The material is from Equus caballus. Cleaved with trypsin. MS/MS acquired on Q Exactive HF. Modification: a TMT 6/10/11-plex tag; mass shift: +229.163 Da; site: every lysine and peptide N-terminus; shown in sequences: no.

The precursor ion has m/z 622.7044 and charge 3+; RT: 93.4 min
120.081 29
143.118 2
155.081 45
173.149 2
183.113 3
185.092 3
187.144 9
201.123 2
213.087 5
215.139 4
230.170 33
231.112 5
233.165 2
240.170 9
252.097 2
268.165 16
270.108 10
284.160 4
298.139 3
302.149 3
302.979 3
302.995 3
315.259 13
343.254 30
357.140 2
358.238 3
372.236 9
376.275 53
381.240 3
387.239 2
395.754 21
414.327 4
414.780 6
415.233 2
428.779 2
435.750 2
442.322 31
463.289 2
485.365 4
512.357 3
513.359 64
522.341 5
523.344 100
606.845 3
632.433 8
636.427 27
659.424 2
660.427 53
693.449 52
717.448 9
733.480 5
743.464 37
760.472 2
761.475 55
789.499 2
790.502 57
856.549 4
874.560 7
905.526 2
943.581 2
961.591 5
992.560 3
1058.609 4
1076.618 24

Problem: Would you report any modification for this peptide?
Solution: No, none.

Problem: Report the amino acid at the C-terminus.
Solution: Lysine (K)

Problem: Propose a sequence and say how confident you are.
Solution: IVAFTLSDPGLFK (99%)

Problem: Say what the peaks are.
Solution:
376.275 → y1 +K
523.344 → y2 +F
636.427 → y3 +L
693.449 → y4 +G
790.502 → y5 +P
395.754 → y5^2
905.526 → y6 +D
992.560 → y7 +S
343.254 → b1 +I
442.322 → b2 +V
513.359 → b3 +A
660.427 → b4 +F
761.475 → b5 +T
874.560 → b6 +L
961.591 → b7 +S
1076.618 → b8 +D
387.239 → y5-NH3^2
743.464 → b5-H2O
856.549 → b6-H2O
943.581 → b7-H2O
1058.609 → b8-H2O
315.259 → a1
414.327 → a2
485.365 → a3
632.433 → a4
733.480 → a5
155.081 → int PG
183.113 → int LS-H2O
185.092 → int DP-CO
187.144 → int TL-CO
201.123 → int LS
213.087 → int DP
215.139 → int TL
268.165 → int PGL
270.108 → int DPG
357.140 → int SDPG
415.233 → int PGLF
120.081 → imm(F)
230.170 → cleaved tag

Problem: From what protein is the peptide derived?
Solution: Aspartate aminotransferase, cytoplasmic (GOT1, P08906), residues 306 to 318 (shared; other genes: 1).

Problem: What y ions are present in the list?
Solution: y1, y2, y3, y4, y5, y6 and y7.

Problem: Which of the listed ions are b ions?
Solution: b1, b2, b3, b4, b5, b6, b7 and b8.